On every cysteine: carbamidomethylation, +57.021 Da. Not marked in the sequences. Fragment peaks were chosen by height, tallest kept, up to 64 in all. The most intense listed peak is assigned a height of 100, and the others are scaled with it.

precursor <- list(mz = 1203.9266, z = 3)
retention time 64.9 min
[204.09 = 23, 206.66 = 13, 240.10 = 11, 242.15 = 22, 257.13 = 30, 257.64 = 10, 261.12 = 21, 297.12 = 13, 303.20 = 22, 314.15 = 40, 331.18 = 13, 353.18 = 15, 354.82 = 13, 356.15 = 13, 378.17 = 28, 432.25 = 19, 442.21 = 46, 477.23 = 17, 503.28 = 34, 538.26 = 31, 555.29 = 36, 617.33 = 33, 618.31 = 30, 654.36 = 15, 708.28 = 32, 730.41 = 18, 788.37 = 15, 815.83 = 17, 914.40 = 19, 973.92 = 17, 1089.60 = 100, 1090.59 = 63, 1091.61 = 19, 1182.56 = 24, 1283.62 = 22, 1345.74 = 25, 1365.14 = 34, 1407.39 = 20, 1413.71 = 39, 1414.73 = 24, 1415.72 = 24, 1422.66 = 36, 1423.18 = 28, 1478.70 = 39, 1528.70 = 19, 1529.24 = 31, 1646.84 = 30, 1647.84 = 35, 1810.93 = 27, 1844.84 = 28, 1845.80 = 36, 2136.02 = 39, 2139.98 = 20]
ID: NAQQLVLDYSDNIYYYGEDKQPYVINAEGVK
Probability correct: 90%
Theoretical neutral mass: 3608.7311 Da | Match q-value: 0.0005 | Precursor neutral mass: 3608.758 Da
Marked peaks:
m/z 297.12: b3-NH3
m/z 303.20: y3
m/z 314.15: b3
m/z 432.25: y4
m/z 442.21: b4
m/z 503.28: y5
m/z 538.26: b5-NH3
m/z 555.29: b5
m/z 617.33: y6
m/z 654.36: b6
m/z 730.41: y7
m/z 1089.60: y10
m/z 1345.74: y12
m/z 1478.70: y25^2
m/z 1646.84: y15
m/z 1647.84: y15 M+1
m/z 2136.02: y18

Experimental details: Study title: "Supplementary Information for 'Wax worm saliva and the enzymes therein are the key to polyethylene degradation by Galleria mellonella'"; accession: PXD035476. Sample origin: Galleria mellonella. Experimental condition: material: saliva; time: larva; medium: beeswax. Proteolytic enzyme: trypsin. For these measurements the instrument was Q Exactive HF.